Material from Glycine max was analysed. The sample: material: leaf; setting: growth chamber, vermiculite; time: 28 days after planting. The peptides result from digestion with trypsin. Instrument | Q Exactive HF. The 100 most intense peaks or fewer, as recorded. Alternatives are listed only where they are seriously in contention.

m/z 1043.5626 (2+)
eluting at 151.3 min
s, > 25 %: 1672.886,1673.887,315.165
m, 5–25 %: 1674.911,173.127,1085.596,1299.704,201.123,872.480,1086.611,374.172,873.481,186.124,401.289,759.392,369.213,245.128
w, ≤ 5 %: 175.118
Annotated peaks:
m/z 173.127: a(2)
m/z 175.118: y(1)
m/z 201.123: b(2)
m/z 245.128: int PF
m/z 315.165: b(3)
m/z 374.172: int PFE
m/z 401.289: y(3)
m/z 759.392: y(6)
m/z 872.480: y(7)
m/z 873.481: y(7) isotope
m/z 1085.596: y(9)
m/z 1299.704: y(11)
m/z 1672.886: y(14)
m/z 1673.887: y(14) isotope
Putative peptide: SLNVPFETINVLENDLLR
Probability: 0.99
Elemental formula: C93H152N24O30
Share of listed intensity explained: 89%
Backbone bonds with an ion: 9 of 17
Order taken from the database: S1-L2, P5-E7, T8-I9, N10-V11, E13-D15